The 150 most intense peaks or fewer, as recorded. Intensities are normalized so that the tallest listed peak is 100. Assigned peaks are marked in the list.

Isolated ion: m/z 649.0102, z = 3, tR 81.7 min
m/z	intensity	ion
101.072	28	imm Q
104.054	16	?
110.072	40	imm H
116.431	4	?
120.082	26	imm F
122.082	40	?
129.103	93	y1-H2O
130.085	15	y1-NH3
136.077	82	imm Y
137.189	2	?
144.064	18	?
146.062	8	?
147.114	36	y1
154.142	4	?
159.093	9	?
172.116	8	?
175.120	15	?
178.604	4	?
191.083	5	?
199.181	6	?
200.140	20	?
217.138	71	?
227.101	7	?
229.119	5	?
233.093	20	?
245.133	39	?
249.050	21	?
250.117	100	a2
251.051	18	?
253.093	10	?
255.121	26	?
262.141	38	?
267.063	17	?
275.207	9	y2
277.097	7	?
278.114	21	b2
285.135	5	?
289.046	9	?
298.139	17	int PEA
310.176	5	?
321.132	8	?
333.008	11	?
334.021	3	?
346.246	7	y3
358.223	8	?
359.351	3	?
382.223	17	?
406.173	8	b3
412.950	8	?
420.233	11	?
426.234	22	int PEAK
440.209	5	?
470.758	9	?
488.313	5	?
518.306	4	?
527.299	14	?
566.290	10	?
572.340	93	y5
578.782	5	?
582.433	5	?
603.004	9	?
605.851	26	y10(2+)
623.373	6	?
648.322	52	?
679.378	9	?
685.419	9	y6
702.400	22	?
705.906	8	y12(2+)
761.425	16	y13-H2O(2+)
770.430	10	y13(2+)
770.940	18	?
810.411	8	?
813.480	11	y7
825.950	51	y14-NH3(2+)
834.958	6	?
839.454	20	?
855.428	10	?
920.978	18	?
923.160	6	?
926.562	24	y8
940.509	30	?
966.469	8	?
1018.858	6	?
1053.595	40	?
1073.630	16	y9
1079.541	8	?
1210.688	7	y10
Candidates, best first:
1. NYQESIHFLQIPEAKK | 0.99
Modifications: none; Chemical formula: C89H137N23O26; Explained intensity: 48%; Cleavages seen: 12 of 15; From protein: isoleucine--tRNA ligase (GSPATT00012890001, A0D2Y8); Species: Paramecium tetraurelia

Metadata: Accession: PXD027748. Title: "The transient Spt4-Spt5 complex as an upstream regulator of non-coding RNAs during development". This one is from Paramecium tetraurelia. Sample details: material: whole-cell extract; time: beginning of sexual cycle (meiosis); medium: WGP medium, then starved; extract: anti-FLAG immunoprecipitate. The proteins underwent trypsin digestion. Recorded on Q Exactive.